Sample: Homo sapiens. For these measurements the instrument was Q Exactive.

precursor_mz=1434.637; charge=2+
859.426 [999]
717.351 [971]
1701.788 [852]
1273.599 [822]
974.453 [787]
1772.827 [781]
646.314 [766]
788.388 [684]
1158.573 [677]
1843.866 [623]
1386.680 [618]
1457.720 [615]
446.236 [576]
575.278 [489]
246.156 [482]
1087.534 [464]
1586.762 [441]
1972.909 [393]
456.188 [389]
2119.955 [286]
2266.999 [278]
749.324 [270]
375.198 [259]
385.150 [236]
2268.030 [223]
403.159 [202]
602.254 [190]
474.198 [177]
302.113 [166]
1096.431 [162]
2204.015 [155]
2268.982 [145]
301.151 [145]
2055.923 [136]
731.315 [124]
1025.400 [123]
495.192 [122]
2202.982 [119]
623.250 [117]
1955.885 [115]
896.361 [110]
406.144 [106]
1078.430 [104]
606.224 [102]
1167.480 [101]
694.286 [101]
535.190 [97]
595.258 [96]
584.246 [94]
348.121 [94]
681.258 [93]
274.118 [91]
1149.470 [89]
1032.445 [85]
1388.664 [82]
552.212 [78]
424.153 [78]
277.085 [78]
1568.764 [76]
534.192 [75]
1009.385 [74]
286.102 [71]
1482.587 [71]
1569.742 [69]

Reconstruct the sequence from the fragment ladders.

The precursor, m/z 1434.637 with charge state 2+, has neutral mass 2867.259 Da.

From the C-terminus, the y series, with water plus one proton (19.018) as its origin:
y2 246.156: +227.138 = possibly A + R, or L/I + N, or Q + V (order not shown)
y3 375.198: +129.042 = E
y4 446.236: +71.038 = A
y5 575.278: +129.042 = E
y6 646.314: +71.036 = A
y7 717.351: +71.037 = A
y8 788.388: +71.037 = A
y9 859.426: +71.038 = A
y10 974.453: +115.027 = D
y11 1087.534: +113.081 = L/I
y12 1158.573: +71.039 = A
y13 1273.599: +115.026 = D
y14 1386.680: +113.081 = L/I
y15 1457.720: +71.040 = A
y16 1586.762: +129.042 = E
y17 1701.788: +115.026 = D
y18 1772.827: +71.039 = A
y19 1843.866: +71.039 = A
y20 1972.909: +129.043 = E
y21 2119.955: +147.046 = M(+15.99)
From the final y ion to the whole peptide (MH+): 748.31 = an open gap

b ladder as read from the N-terminus, with a proton (1.007) as the base:
b2 302.113: +301.106 = possibly D + W (order not shown)
b3 403.159: +101.046 = T
b4 474.198: +71.039 = A
b5 602.254: +128.056 = Q
b6 749.324: +147.070 = F
b7 896.361: +147.037 = M(+15.99)
b8 1025.400: +129.039 = E
b9 1096.431: +71.031 = A
b10 1167.480: +71.049 = A
b(n) 1482.587: +315.107 = possibly E + W (order not shown)

Combined: (301.106 Da)TAQFM[Oxidation]EAADEALDALDAAAAEAE(227.138 Da). These steps give only the mass of each gap. L = Leu or Ile.

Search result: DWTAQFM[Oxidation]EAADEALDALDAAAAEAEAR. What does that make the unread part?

DW weighs 301.106, for the gap of 301.106.
AR weighs 227.138, for the gap of 227.138.
Its calculated mass is 2867.256 Da, and the precursor gives 2867.259.

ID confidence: confident
Peak labels: {"y2": 246.156, "a2": 274.118, "internal M[Oxidation]E": 277.085, "internal TAQ": 301.151, "b2": 302.113, "internal M[Oxidation]EA": 348.121, "y3": 375.198, "b3-H2O": 385.150, "b3": 403.159, "internal FM[Oxidation]E-H2O": 406.144, "internal FM[Oxidation]E": 424.153, "y4": 446.236, "b4-H2O": 456.188, "b4": 474.198, "internal FM[Oxidation]EA": 495.192, "internal QFM[Oxidation]E": 552.212, "y5": 575.278, "b5-H2O": 584.246, "b5": 602.254, "y6": 646.314, "y7": 717.351, "b6-H2O": 731.315, "b6": 749.324, "y8": 788.388, "y9": 859.426, "b7": 896.361, "y10": 974.453, "b8": 1025.400, "b9-CH4SO": 1032.445, "b9-H2O": 1078.430, "y11": 1087.534, "b9": 1096.431, "b10-H2O": 1149.470, "y12": 1158.573, "b10": 1167.480, "y13": 1273.599, "y14": 1386.680, "y15": 1457.720, "b13": 1482.587, "y16-H2O": 1568.764, "y16-NH3": 1569.742, "y16": 1586.762, "y17": 1701.788, "y18": 1772.827, "y19": 1843.866, "y20-NH3": 1955.885, "y20": 1972.909, "y21-CH4SO": 2055.923, "y21": 2119.955, "y22": 2266.999, "y22 iso1": 2268.030}